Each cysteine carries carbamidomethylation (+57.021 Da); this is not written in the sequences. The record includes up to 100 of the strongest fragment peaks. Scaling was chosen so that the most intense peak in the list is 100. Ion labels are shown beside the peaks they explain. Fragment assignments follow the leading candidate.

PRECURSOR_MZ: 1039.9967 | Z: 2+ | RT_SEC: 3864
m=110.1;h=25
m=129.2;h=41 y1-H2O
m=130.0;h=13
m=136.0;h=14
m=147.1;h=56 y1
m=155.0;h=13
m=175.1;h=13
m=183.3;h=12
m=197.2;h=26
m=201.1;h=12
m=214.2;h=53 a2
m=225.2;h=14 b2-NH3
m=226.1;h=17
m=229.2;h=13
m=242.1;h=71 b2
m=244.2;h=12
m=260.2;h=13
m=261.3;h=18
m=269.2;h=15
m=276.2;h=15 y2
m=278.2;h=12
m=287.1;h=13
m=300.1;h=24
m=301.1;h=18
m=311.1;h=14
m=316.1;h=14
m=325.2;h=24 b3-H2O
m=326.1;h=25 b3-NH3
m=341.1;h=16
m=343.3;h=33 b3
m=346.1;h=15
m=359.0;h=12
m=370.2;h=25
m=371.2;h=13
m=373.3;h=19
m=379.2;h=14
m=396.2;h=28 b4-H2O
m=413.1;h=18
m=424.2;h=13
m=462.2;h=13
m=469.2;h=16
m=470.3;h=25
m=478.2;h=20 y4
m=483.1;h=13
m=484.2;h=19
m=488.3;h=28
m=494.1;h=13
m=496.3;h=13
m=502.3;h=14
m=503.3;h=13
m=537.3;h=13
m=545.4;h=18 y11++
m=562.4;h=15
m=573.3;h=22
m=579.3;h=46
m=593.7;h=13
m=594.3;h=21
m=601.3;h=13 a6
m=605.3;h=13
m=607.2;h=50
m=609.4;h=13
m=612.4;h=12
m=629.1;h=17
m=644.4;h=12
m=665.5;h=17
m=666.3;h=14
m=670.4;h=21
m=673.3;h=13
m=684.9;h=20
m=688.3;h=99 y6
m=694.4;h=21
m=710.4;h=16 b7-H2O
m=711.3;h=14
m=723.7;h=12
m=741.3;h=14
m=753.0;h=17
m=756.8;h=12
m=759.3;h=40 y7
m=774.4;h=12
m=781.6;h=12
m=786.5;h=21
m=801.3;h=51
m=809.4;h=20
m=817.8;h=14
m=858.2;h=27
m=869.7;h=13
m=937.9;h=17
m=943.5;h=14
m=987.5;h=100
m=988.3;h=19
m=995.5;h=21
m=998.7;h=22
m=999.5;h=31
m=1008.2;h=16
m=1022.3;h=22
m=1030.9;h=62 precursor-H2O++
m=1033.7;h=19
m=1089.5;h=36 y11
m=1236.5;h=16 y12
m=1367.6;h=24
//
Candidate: QITANTVDFGASDAPLSDEK (confidence 0.99)
Molecular formula: C88H139N23O35
Calculated mass: 2077.9804 Da
Share of listed intensity explained: 31%
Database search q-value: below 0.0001
Stretches of unproven order: Q1-I2, A4-D8, G10-D13, P15-L16, S17-D18

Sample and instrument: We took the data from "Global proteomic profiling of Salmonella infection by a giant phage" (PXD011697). In terms of species, the sample is from Salmonella phage SPN3US. Recorded for this sample: material: cells; medium: M9CA medium with glucose. Peptides were produced with trypsin as the protease. These spectra were measured on Orbitrap Fusion Lumos. The fragment scans are low resolution (about ±0.5 m/z).